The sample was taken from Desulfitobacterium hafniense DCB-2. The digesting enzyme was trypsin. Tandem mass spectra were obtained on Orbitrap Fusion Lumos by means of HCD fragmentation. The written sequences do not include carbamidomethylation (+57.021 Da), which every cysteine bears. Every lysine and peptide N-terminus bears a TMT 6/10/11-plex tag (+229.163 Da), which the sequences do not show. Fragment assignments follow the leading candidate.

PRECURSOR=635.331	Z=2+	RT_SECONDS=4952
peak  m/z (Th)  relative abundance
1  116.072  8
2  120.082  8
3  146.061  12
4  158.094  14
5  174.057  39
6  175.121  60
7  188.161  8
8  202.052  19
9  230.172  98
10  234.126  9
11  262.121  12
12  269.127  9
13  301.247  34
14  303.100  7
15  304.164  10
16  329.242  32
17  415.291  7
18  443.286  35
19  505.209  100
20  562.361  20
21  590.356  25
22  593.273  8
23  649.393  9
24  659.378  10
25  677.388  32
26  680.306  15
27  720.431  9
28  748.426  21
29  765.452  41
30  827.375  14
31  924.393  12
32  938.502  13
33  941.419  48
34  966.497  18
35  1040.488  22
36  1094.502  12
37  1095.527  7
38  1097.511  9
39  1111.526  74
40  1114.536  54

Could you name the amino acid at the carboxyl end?
R (arginine).

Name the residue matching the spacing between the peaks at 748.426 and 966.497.
Gap: 218.071 | Match: tryptophan (W) with dioxidation | Residue mass: 218.069

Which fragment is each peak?
y1 175.121 | y2 304.164 | y4 593.273 | y5 680.306 | y6 827.375 | y7 941.419 | b1 329.242 | b2 443.286 | b3 590.356 | b4 677.388 | b5 748.426 | b6 966.497 | y1-NH3 158.094 | y3-NH3 505.209 | y7-NH3 924.393 | b4-H2O 659.378 | a1 301.247 | a2 415.291 | a3 562.361 | a4 649.393 | a5 720.431 | a6 938.502 | int(NF-CO) 234.126 | int(NF) 262.121 | imm(F) 120.082 | tag ion 230.172

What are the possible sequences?
* VNFSAW[Dioxidation]ER | probable, 90%

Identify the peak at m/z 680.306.
Assignment for m/z 680.306: y5, i.e. the last 5 residues (SAWER), charge 1+.

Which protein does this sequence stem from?
Formate--tetrahydrofolate ligase 1 (fhs1, Q251P8), residues 40 to 47.

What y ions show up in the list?
y1, y2, y4, y5, y6 and y7.

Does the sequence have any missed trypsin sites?
No.